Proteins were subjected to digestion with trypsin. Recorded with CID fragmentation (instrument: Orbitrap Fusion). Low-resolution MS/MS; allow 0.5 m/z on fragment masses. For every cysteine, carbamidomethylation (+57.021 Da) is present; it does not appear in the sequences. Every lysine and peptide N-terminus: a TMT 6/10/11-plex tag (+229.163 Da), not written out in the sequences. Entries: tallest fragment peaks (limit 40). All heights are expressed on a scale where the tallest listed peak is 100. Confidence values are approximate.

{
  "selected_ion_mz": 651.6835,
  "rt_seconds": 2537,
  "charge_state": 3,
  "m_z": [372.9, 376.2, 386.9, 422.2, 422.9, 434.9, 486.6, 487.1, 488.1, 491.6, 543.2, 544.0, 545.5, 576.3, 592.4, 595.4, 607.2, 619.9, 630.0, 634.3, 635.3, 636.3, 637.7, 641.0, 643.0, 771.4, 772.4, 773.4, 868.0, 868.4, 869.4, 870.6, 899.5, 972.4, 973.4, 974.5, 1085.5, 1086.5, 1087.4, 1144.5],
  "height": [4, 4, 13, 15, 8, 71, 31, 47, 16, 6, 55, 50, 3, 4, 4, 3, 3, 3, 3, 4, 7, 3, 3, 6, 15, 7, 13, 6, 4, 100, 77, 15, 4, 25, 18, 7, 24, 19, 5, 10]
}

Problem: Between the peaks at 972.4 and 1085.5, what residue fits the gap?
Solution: Difference 113.1, in line with leucine or isoleucine (L/I) (residue mass 113.1).

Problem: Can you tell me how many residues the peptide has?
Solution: Peptide length = 15 residues.

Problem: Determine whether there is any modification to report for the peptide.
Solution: The answer is no.

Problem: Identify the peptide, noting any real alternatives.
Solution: SVCPVAELPPEIEQR
Conf.: 0.99

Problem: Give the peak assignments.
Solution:
- y7, 868.4
- y7^2+, 434.9
- b8^2+, 543.2
- b7^2+, 487.1
- b7, 972.4
- b8, 1085.5
- b8 iso1, 1086.5
- b7 iso1, 973.4
- b6^2+, 422.2
- b5, 772.4
- b5^2+, 386.9
- y6, 771.4
- b5 iso1, 773.4
- b3, 576.3

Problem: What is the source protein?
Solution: N-acetylglucosamine-6-phosphate deacetylase (nagA, P0AF19), residues 30 to 44.

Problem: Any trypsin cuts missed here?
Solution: It has none.